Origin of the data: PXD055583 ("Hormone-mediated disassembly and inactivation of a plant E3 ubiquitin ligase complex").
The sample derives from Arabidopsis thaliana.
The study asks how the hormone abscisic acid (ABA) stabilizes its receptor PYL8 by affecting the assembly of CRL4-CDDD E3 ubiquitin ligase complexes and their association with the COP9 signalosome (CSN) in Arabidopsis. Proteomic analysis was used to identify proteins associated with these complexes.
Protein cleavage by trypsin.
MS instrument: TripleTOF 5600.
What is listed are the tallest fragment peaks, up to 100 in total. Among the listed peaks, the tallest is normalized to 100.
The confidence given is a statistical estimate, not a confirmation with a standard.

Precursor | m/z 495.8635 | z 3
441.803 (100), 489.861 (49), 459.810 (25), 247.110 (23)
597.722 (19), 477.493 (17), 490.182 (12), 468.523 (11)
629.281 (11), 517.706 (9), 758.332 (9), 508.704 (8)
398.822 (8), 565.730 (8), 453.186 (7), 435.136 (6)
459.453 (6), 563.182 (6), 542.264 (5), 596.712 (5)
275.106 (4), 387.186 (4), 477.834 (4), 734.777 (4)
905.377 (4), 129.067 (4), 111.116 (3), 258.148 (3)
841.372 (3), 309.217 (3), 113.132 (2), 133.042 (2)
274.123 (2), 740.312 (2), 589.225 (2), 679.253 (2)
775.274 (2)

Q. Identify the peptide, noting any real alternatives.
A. QYC[Carbamidomethyl]EM[Oxidation]ESHEEK - 99%

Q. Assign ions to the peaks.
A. {"133.04": "immonium C(cam)", "258.15": "y2-H2O", "274.12": "b2-H2O", "275.11": "b2-NH3", "387.19": "y3-H2O", "435.14": "b3-NH3", "453.19": "y7²⁺", "489.86": "precursor-H2O³⁺", "490.18": "precursor-NH3³⁺", "508.70": "y8-H2O²⁺", "517.71": "y8²⁺", "542.26": "y4", "563.18": "b4-H2O", "596.71": "b9-H2O²⁺", "597.72": "y9²⁺", "629.28": "y5", "679.25": "y10²⁺", "740.31": "y6-H2O", "758.33": "y6", "841.37": "y7-CH4SO", "905.38": "y7"}

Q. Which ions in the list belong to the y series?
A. y4, y5, y6, y7, y8, y9 and y10.